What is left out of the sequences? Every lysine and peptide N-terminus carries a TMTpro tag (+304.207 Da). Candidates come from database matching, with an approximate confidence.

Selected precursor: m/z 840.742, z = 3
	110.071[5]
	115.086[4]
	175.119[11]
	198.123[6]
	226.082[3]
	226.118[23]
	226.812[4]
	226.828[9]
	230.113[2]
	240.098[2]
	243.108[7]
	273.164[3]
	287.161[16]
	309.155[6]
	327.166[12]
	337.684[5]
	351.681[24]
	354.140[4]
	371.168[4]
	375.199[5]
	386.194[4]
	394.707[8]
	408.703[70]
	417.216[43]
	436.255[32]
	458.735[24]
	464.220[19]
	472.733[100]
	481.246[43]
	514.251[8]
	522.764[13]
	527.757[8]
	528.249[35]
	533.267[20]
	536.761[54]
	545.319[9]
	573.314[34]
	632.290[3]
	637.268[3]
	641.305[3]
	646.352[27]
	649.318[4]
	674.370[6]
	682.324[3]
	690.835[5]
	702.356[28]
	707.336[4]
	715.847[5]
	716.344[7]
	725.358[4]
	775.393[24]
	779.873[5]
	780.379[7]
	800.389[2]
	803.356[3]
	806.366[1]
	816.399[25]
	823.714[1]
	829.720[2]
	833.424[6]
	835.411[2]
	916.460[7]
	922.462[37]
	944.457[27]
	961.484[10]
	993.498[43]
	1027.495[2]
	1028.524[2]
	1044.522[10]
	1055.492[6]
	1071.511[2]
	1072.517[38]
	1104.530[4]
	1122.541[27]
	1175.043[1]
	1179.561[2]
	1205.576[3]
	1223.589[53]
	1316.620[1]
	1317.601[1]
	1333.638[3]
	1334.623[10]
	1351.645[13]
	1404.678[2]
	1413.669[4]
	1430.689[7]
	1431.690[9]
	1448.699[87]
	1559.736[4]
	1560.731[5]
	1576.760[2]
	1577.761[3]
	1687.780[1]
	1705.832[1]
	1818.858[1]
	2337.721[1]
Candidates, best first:
  MHENQQPQTEAFELSAAER - 0.99
Molecular formula: C100[13C]7H167N29[15N]2O37S
Theoretical neutral mass: 2519.2035 Da
Backbone bonds with an ion: 16 of 18
Measured neutral mass: 2519.204 Da
Peak assignments: 472.733 [b5++], 1448.699 [y13], 408.703 [b4++], 536.761 [b6++], 1223.589 [y11], 993.498 [y9], 1072.517 [b6], 922.462 [y8], 528.249 [b6-NH3++], 573.314 [b2], 436.255 [b1], 702.356 [b3], 1122.541 [y10], 646.352 [y6], 944.457 [b5], 816.399 [b4], 775.393 [y7], 351.681 [b3++], 226.118 [internal-QP], 533.267 [y5], 464.220 [b5-NH3++], 287.161 [b2++], 1351.645 [y12], 327.166 [internal-PQT], 175.119 [y1], 1334.623 [y12-NH3], 1044.522 [a6], 1431.690 [y13-H2O isotope], 545.319 [a2], 527.757 [b6-H2O++], 716.344 [y13-NH3++], 243.108 [internal-NQ], 1430.689 [y13-H2O], 780.379 [y14-H2O++ isotope], 916.460 [a5], 1055.492 [b6-NH3], 198.123 [internal-QP-CO], 309.155 [internal-PQT-H2O], 375.199 [y3], 779.873 [y14-H2O++], 110.071 [imm. H], 690.835 [b9-H2O++], 1560.731 [y14-NH3 isotope], 715.847 [y13-H2O++], 649.318 [b8++], 371.168 [internal-NQQ], 1104.530 [y10-H2O], 1559.736 [y14-NH3], 1205.576 [y11-H2O], 1333.638 [y12-H2O], 1577.761 [y14 isotope], 230.113 [internal-QT], 1576.760 [y14], 1687.780 [y15-NH3], 1818.858 [y16]

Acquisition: enzyme=trypsin. Data were collected on Orbitrap Fusion Lumos.